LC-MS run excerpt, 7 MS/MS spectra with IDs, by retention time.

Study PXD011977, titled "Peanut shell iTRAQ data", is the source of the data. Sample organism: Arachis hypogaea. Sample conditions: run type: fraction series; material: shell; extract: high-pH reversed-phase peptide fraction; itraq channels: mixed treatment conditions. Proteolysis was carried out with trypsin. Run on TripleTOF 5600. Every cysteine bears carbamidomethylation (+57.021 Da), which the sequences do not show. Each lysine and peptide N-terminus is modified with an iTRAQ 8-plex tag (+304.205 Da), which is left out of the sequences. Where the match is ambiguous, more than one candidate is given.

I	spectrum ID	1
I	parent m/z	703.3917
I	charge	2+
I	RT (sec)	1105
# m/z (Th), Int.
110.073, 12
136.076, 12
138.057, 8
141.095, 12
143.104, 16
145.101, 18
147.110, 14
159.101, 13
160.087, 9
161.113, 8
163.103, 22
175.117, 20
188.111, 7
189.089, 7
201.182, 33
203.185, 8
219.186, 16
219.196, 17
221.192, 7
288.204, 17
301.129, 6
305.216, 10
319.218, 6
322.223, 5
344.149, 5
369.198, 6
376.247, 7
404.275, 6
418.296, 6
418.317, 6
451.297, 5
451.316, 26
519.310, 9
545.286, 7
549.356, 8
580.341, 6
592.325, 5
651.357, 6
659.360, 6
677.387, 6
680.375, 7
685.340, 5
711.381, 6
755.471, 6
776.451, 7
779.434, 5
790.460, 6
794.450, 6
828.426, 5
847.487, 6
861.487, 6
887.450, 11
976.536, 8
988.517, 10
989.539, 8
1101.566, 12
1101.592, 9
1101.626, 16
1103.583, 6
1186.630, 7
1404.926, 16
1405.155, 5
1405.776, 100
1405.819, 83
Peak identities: 110.073 [H immonium]; 136.076 [Y immonium]; 175.117 [y1]; 288.204 [y2]; 418.296 [b1]; 651.357 [y5]; 755.471 [b4]; 988.517 [y8]
Candidate: LTHVYAELR [90%]
Monoisotopic mass: 1404.8032 Da
Residues the ladder does not order: T2-V4, Y5-E7

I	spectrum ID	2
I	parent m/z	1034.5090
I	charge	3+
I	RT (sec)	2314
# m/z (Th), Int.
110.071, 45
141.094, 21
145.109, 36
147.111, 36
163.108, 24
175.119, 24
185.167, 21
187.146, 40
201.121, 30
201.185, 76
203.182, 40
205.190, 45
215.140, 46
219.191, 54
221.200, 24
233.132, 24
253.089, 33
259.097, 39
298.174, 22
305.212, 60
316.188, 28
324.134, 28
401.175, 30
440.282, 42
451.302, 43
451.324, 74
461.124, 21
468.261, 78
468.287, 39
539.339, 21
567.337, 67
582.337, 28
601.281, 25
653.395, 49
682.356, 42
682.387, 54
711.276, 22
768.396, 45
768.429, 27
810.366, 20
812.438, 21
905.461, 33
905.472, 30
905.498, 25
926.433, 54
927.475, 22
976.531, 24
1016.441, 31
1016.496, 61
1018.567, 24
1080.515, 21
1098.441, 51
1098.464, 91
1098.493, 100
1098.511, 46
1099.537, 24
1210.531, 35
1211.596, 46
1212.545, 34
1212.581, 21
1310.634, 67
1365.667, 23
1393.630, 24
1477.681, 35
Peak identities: 110.071 [H immonium]; 305.212 [cleaved tag]; 440.282 [a1]; 451.324 [y1]; 567.337 [b2]; 653.395 [y3]; 768.429 [y4]; 905.472 [y5]; 926.433 [b5]; 1018.567 [y6]; 1098.493 [b7]; 1211.596 [b8]; 1310.634 [b9]
Candidate: YVDEDGDLVTLVDDDDLHDAMK [90%]
Monoisotopic mass: 3100.5008 Da
Residues the ladder does not order: Y1-V2, D3-D5, G6-D7, T10-D16, A20-M21

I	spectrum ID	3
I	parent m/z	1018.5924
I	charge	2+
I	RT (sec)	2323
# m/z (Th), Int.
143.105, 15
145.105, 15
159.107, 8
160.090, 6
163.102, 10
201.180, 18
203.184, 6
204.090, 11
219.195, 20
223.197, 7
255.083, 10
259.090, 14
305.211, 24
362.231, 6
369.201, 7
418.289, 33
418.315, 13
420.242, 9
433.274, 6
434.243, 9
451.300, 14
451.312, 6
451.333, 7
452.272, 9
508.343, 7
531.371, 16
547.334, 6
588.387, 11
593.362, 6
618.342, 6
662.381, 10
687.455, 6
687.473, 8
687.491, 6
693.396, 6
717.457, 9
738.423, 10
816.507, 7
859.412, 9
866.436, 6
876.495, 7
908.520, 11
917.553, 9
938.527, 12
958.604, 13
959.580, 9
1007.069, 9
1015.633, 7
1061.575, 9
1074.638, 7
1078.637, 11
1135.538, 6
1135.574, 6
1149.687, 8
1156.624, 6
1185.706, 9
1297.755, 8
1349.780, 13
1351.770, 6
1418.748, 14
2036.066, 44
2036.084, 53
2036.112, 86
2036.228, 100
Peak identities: 305.211 [cleaved tag]; 418.289 [b1]; 451.312 [y1]; 508.343 [y2]; 531.371 [b2]; 588.387 [b3]; 687.473 [b4]; 738.423 [y4]; 816.507 [b5]; 908.520 [y6]; 958.604 [b7]; 1078.637 [y8]; 1149.687 [y9]; 1185.706 [b10]; 1349.780 [y11]
Candidate: LIGVEAAGLGLETGK [99%]
Monoisotopic mass: 2035.2139 Da
Residues the ladder does not order: G8-L9, E12-T13

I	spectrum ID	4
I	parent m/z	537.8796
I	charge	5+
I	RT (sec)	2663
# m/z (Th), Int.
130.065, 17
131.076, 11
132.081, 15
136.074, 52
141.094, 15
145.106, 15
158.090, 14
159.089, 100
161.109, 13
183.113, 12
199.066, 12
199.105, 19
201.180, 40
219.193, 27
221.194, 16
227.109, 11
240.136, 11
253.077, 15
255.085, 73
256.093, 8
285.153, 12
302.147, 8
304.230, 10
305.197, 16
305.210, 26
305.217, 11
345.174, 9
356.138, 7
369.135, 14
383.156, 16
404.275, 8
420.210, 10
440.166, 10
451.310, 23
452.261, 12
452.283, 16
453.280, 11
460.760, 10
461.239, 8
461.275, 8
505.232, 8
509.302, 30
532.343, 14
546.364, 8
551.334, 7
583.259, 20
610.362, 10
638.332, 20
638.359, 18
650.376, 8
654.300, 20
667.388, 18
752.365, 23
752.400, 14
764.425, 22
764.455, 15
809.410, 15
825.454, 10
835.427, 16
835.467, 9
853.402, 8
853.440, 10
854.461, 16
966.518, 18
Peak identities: 159.089 [W immonium]; 451.310 [y1]; 452.283 [b1]; 509.302 [b2]; 610.362 [a3]; 650.376 [y3-NH3]; 667.388 [y3]; 752.400 [b4]; 764.455 [y4]; 835.427 [b5-H2O]; 853.440 [b5]; 966.518 [b6]
Candidate: FGENTIIGNIDTGVWPESK [90%]
Monoisotopic mass: 2684.4271 Da
Residues the ladder does not order: E3-N4, I7-W15, E17-S18

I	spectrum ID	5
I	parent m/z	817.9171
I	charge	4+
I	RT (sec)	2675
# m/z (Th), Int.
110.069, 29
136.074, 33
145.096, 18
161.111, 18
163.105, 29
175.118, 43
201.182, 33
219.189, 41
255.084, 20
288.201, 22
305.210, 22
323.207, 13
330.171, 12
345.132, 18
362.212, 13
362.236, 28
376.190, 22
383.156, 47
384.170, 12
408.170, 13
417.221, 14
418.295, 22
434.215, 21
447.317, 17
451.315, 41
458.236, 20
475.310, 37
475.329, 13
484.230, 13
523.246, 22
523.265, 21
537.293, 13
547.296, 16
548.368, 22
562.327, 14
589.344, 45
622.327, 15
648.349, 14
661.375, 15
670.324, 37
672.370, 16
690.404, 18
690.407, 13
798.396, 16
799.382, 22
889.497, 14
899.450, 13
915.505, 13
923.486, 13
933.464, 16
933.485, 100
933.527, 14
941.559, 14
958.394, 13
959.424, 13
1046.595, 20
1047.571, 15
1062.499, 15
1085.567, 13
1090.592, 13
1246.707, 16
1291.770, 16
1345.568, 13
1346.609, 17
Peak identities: 110.069 [H immonium]; 175.118 [y1]; 305.210 [cleaved tag]; 362.236 [b1]; 376.190 [y3]; 447.317 [a2]; 475.310 [b2]; 523.265 [y4]; 670.324 [y5]; 690.407 [b4]; 798.396 [y6]; 933.485 [b6]; 1046.595 [b7]; 1062.499 [y19^2]; 1246.707 [b9]
Candidate: GLNTQDLVTLVGGHTIGTTQCQFFSNR [90%]
Monoisotopic mass: 3267.6613 Da
Residues the ladder does not order: N3-T4, Q5-D6, L10-C21, S25-N26

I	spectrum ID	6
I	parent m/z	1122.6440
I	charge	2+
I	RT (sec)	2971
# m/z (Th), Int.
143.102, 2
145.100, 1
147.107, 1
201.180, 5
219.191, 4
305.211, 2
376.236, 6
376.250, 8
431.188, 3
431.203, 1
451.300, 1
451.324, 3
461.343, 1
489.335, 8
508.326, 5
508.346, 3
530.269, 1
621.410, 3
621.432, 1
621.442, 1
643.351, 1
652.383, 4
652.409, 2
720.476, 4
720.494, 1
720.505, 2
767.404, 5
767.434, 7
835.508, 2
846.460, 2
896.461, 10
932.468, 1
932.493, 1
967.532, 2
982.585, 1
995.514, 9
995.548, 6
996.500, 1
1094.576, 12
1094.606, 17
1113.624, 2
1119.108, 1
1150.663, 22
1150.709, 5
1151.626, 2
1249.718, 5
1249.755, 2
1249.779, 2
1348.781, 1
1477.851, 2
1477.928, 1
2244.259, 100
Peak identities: 305.211 [cleaved tag]; 376.250 [b1]; 451.324 [y1]; 461.343 [a2]; 489.335 [b2]; 508.346 [y2]; 621.432 [y3]; 643.351 [internal PAFDVL]; 652.409 [b3]; 720.494 [y4]; 767.434 [b4]; 835.508 [y5]; 896.461 [b5]; 982.585 [y6]; 995.548 [b6]; 1094.606 [b7]; 1113.624 [precursor-H2O^2]; 1150.663 [y8]; 1249.755 [y9]; 1477.851 [y11]
Candidate: ALYDEVVPAFDVLGK [99%]
Monoisotopic mass: 2243.2663 Da
Residues the ladder does not order: P8-A9

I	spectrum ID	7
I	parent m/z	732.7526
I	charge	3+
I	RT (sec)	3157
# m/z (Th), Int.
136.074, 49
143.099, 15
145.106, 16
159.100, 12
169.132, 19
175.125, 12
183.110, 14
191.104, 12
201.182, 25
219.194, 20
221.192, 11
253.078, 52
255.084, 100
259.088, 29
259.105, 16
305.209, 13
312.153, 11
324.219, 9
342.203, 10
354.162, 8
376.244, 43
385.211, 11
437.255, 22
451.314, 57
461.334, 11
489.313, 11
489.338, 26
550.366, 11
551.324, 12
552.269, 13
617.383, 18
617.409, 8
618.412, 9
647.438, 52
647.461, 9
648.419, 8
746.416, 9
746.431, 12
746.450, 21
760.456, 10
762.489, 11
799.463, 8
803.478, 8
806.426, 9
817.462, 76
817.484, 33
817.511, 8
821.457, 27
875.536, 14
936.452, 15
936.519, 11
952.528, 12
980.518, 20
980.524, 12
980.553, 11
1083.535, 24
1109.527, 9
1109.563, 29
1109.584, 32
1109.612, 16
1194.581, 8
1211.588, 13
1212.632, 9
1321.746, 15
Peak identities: 136.074 [Y immonium]; 305.209 [cleaved tag]; 312.153 [internal DPV]; 324.219 [y3^2]; 376.244 [b1]; 451.314 [y1]; 461.334 [a2]; 489.338 [b2]; 617.383 [b3]; 647.438 [y3]; 746.431 [b4]; 799.463 [b5-H2O]; 817.462 [b5]; 875.536 [y5]; 952.528 [a6]; 980.524 [b6]; 1109.584 [b7]; 1321.746 [b9]
Candidate: AIQEAYEVLIDPVK [99%]
Monoisotopic mass: 2195.2663 Da
Residues the ladder does not order: V8-L9, I10-D11, P12-V13